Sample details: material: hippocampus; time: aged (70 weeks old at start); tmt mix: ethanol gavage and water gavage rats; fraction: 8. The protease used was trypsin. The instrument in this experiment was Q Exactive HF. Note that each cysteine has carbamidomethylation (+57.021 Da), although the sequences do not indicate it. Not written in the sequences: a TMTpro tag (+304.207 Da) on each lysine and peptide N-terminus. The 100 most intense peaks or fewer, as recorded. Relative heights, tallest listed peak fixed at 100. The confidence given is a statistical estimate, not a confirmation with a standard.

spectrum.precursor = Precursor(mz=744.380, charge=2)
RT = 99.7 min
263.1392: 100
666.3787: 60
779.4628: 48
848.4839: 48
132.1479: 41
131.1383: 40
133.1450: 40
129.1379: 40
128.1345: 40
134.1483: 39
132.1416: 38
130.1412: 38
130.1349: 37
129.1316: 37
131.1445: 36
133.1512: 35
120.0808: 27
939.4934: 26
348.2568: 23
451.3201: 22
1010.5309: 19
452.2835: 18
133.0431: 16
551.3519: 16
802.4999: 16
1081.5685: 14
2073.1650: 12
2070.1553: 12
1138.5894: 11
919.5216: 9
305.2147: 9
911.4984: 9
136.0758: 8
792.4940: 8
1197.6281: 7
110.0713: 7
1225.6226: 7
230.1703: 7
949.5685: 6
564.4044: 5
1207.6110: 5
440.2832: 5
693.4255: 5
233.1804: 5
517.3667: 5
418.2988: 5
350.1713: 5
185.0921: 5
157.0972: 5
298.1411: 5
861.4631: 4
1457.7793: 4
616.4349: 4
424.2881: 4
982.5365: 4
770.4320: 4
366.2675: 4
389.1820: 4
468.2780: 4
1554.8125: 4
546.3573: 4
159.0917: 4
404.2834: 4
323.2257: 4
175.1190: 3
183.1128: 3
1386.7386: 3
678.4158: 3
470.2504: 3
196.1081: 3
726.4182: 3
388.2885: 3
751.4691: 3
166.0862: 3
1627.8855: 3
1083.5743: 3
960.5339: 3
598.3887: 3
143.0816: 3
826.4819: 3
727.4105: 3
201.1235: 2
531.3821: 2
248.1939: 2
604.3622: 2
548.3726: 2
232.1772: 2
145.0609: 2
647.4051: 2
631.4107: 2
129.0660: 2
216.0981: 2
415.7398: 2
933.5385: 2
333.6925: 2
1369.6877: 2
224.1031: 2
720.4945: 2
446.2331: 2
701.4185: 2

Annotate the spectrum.
263.1392  y2
666.3787  b3
779.4628  b4
132.1479  reporter
131.1383  reporter
133.1450  reporter
129.1379  reporter
128.1345  reporter
134.1483  reporter
132.1416  reporter
130.1412  reporter
130.1349  reporter
129.1316  reporter
131.1445  reporter
133.1512  reporter
120.0808  F immonium
939.4934  b5
1010.5309  b6
452.2835  b1
133.0431  C(cam) immonium
551.3519  b2
1081.5685  b7
1138.5894  b8
305.2147  whole tag
911.4984  a5
1197.6281  a9
1225.6226  b9
1207.6110  b9-H2O
350.1713  y3
185.0921  int SP
157.0972  int SP-CO
424.2881  a1
982.5365  a6
389.1820  y4-H2O
751.4691  a4
166.0862  y1
143.0816  int AA
145.0609  int GS
129.0660  int AG
216.0981  int AGS

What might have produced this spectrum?
1) FVDLCAAGSPF (secure)

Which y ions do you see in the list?
y1, y2 and y3.

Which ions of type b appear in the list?
b1, b2, b3, b4, b5, b6, b7, b8 and b9.